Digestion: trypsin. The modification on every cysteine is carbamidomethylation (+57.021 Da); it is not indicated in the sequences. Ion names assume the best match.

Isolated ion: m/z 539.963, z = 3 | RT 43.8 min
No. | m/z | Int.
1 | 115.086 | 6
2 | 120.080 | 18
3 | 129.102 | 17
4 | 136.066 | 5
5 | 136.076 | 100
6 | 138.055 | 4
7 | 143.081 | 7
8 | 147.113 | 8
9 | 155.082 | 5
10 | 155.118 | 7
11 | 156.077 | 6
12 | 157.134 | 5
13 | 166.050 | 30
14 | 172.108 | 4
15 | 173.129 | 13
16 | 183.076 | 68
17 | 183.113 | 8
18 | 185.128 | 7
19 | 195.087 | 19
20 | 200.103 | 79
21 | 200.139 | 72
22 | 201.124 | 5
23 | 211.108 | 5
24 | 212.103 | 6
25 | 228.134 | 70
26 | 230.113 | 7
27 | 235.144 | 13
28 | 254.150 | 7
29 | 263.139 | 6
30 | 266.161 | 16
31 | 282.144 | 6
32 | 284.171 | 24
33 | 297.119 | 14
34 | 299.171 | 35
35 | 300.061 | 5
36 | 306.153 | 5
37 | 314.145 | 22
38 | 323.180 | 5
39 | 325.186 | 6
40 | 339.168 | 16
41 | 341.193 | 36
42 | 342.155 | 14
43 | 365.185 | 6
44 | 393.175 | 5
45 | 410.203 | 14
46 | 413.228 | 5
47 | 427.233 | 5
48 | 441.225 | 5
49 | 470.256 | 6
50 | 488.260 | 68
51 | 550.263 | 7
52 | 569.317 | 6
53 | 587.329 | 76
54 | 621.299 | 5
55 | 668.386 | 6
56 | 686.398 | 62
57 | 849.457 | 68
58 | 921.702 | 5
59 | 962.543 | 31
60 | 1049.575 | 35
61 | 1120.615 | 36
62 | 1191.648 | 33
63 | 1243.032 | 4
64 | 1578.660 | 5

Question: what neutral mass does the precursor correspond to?
1616.867 Da, obtained as 3 × (m/z − 1.00728).

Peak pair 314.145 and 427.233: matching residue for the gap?
Subtraction gives 113.088, which matches the residue mass of leucine or isoleucine (L/I) (113.084).

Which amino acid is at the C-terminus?
Lysine (K)

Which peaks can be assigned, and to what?
147.113 = y1 | 284.171 = y2 | 341.193 = y3 | 488.260 = y4 | 587.329 = y5 | 686.398 = y6 | 849.457 = y7 | 962.543 = y8 | 1049.575 = y9 | 1120.615 = y10 | 1191.648 = y11 | 200.103 = b2 | 314.145 = b3 | 427.233 = b4 | 129.102 = y1-H2O | 266.161 = y2-H2O | 323.180 = y3-H2O | 470.256 = y4-H2O | 183.076 = b2-NH3 | 297.119 = b3-NH3 | 410.203 = b4-NH3 | 172.108 = a2 | 115.086 = int AA-CO | 143.081 = int AA | 157.134 = int LA-CO | 173.129 = int SL-CO | 183.113 = int SL-H2O | 185.128 = int LA | 195.087 = int GH | 200.139 = int NL-CO | 201.124 = int SL | 212.103 = int AAS-H2O | 228.134 = int NL | 230.113 = int AAS | 235.144 = int YV-CO | 263.139 = int YV | 299.171 = int NLA | 342.155 = int FGH | 441.225 = int VFGH | 120.080 = imm F | 136.076 = imm Y

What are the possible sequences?
- AQNLAASLYVVFGHK (firm, 99%)

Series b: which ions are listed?
b2, b3 and b4.

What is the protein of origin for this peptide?
Fructose-1,6-bisphosphatase class 1 (fbp, O25936, Helicobacter pylori), residues 123 to 137.

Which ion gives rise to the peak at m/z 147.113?
The ion at m/z 147.113 is y1, corresponding to the last residue (K), charge 1+.